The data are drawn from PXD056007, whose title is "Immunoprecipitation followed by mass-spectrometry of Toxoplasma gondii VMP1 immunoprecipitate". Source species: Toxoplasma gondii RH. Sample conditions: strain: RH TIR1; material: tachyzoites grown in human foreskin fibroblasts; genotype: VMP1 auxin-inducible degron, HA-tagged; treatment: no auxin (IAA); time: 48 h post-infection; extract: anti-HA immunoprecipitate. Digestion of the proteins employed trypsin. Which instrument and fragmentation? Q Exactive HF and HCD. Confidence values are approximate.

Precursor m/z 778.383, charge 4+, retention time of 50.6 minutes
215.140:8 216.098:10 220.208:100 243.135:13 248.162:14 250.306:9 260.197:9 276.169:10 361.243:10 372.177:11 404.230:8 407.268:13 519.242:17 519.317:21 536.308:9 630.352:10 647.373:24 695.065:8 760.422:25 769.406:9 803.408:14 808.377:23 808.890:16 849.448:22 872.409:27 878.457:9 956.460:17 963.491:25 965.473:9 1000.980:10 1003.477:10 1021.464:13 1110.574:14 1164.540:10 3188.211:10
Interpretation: FKQDAAAAAEAADHFAQVSAFNAMQSALTK
Estimated probability: 0.90
Other possibilities: none found
Mods: none
Elemental formula: C136H208N38O44S
Calculated mass: 3109.4927 Da
Bond coverage: 14 of 29
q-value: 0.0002
Precursor neutral mass: 3109.503 Da
Order taken from the database: F1-K2, D4-A8, A9-E10, A11-A16, V18-S19, A23-M24, S26-A27, T29-K30
Annotation: 872.409 -> b17^2, 963.491 -> y9, 647.373 -> y6, 808.377 -> b16^2, 849.448 -> y8, 519.317 -> y5, 956.460 -> b19-H2O^2, 248.162 -> y2, 803.408 -> b8, 1110.574 -> y10, 216.098 -> int QS, 630.352 -> y6-NH3, 361.243 -> y3, 1000.980 -> b20^2, 1003.477 -> b10, 276.169 -> b2, 965.473 -> b19^2, 215.140 -> int LT, 404.230 -> b3